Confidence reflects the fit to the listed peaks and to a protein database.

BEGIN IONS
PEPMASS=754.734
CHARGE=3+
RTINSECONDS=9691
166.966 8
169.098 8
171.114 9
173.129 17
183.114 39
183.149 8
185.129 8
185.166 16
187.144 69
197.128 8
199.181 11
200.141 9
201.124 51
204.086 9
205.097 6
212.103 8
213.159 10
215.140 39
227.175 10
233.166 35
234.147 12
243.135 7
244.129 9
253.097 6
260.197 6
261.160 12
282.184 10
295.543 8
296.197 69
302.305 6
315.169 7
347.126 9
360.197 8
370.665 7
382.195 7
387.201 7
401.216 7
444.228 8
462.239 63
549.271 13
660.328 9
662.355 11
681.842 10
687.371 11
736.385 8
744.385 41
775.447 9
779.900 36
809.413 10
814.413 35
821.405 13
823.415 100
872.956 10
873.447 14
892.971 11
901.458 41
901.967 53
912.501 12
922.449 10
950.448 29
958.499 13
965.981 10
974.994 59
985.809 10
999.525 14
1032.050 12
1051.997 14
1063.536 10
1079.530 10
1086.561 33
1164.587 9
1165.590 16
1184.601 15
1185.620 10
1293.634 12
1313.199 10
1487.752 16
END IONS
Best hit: VTIFGVSAGGTSVSSHILSPMSK (99%)
Elemental formula: C99H164N26O32S | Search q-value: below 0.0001 | Source protein: Pyrethroid hydrolase Ces2a (Ces2a, Q8QZR3) | Taxon: Mus musculus
What each peak is:
ion	m/z
a2	173.129
b2-H2O	183.114
int. TI-CO	187.144
int. TI-H2O	197.128
int. IL-CO	199.181
b2	201.124
int. FG	205.097
int. TI	215.140
int. IL	227.175
int. IF-CO	233.166
y2	234.147
int. GVS	244.129
int. IF	261.160
b3-H2O	296.197
int. GVSA	315.169
y4-H2O	444.228
y4	462.239
y5	549.271
y6	662.355
b16++	744.385
b8	775.447
y16++	779.900
y17-H2O++	814.413
y17++	823.415
y18++	872.956
y19++	901.458
y19++ M+1	901.967
y8	912.501
y20-H2O++	965.981
y20++	974.994
y9	999.525
y10	1086.561
y11	1185.620
b16	1487.752

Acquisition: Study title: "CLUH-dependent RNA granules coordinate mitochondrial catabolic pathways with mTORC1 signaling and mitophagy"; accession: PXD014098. The sample material stems from Mus musculus. Experimental condition: material: primary hepatocytes; genotype: liver-specific Cluh knockout. The proteins underwent trypsin digestion. Measured on Q Exactive (HCD).